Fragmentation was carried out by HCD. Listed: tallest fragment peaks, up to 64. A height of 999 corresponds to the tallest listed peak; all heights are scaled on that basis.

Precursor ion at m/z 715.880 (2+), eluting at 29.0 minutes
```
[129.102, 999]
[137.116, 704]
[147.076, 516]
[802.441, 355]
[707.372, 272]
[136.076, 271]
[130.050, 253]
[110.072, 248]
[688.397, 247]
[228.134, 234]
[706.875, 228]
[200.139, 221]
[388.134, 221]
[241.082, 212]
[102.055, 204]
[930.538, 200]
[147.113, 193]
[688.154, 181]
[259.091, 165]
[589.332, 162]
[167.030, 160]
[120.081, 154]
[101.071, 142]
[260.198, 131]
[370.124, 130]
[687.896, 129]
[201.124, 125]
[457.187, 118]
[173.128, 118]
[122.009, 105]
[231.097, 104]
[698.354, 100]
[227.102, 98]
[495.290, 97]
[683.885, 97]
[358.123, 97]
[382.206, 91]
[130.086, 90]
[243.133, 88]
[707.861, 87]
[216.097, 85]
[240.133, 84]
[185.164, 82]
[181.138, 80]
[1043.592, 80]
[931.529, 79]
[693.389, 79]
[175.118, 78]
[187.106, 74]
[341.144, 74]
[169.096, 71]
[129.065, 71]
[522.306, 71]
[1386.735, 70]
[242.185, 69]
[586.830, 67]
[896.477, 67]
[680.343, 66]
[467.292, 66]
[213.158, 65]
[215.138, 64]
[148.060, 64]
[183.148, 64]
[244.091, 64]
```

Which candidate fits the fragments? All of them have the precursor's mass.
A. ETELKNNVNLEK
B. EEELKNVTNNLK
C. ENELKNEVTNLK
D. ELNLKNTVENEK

It's B: EEELKNVTNNLK. Series b and y, matched ions: 2 for A, 10 for B, 3 for C and 2 for D.

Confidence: confident
Assignments: 147.113 [y(1)], 260.198 [y(2)], 589.332 [y(5)], 688.397 [y(6)], 802.441 [y(7)], 930.538 [y(8)], 522.306 [y(9)^2], 586.830 [y(10)^2], 259.091 [b(2)], 388.134 [b(3)], 129.102 [y(1)-H2O], 130.086 [y(1)-NH3], 242.185 [y(2)-H2O], 241.082 [b(2)-H2O], 370.124 [b(3)-H2O], 102.055 [a(1)], 231.097 [a(2)], 706.875 [p-H2O^2], 707.372 [p-NH3^2]